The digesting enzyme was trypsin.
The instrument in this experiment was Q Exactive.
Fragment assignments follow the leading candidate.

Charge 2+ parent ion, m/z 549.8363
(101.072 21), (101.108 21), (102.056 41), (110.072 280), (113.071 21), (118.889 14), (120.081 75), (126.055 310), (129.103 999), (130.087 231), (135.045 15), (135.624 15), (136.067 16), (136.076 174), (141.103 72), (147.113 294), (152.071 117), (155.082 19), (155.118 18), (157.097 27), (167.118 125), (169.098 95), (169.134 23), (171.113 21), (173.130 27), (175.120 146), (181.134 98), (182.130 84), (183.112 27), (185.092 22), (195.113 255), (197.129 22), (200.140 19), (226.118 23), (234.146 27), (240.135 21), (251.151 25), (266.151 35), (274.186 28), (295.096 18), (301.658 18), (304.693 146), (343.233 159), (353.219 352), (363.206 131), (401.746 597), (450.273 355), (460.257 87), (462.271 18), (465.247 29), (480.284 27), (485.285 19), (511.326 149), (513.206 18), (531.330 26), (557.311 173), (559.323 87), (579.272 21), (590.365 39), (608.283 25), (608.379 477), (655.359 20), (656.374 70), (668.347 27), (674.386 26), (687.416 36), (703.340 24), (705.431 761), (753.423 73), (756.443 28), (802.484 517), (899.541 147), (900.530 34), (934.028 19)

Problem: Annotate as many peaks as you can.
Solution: 101.108: a1 | 129.103: y1-H2O | 130.087: y1-NH3 | 141.103: AP-CO internal | 147.113: y1 | 167.118: PP-CO internal | 169.098: AP internal | 169.134: PV-CO internal | 182.130: b2-H2O | 183.112: b2-NH3 | 195.113: PP internal | 197.129: PV internal | 200.140: b2 | 266.151: APP internal | 304.693: y6 2+ | 343.233: y3 | 353.219: y7 2+ | 363.206: APPP internal | 401.746: y8 2+ | 450.273: y9 2+ | 460.257: PPPPA internal | 462.271: PPAPV internal | 511.326: y5 | 557.311: PPPPPA internal | 559.323: PPPAPV internal | 608.379: y6 | 705.431: y7 | 756.443: b8 | 802.484: y8 | 899.541: y9

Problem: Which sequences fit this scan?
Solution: {"KAPPPPPAPVK": "99%"}

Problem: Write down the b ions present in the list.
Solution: b2 and b8.

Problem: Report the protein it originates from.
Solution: thioredoxin-dependent peroxiredoxin (NCU08931, V5IM08), residues 9 to 19.

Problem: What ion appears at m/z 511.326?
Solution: The peak at m/z 511.326 belongs to y5, i.e. the last 5 residues (PAPVK), charge 1+.

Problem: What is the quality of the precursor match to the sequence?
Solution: With a calculated m/z of 549.8371, the error comes to -1.5 ppm.